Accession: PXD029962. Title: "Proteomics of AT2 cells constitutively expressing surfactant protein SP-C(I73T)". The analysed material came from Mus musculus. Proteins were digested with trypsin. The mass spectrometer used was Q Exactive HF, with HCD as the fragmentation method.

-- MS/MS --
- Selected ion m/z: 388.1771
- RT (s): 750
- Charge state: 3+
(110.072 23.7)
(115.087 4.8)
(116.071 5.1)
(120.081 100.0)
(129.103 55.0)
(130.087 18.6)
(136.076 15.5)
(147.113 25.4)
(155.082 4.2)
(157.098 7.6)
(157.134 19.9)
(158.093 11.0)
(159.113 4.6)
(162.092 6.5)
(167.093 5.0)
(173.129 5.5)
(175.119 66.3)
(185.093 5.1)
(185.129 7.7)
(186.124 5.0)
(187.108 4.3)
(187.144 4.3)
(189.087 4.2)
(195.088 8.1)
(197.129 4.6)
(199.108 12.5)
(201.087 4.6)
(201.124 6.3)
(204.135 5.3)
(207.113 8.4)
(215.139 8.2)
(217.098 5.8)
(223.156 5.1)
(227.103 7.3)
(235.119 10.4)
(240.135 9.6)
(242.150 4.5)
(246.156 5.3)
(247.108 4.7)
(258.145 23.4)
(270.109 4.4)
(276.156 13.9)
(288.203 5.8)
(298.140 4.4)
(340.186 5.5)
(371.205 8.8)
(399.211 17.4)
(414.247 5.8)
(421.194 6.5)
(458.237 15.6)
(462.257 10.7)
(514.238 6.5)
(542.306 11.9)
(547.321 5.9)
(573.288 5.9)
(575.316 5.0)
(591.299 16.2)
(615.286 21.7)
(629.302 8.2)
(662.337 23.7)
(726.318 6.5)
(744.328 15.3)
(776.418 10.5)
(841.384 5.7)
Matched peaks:
y1 +R 175.119
y3 +SH 399.211
y4 +D 514.238
y5 +T 615.286
y6 +E 744.328
y7 +P 841.384
y7++ 421.194
y1-NH3 158.093
y6-H2O 726.318
b2-H2O 217.098
a2 207.113
Imm-H 110.072
Imm-F 120.081
First choice: FSSPETDSHR
Conf.: 99%
Mods: none
Chemical formula: C48H71N15O19
Calculated mass: 1161.5051 Da
Mass error: +3.8 ppm
Bonds covered: 6 of 9
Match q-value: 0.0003
Protein's organism: Mus musculus
Order not fixed by the main ion series: F1-S3, S8-H9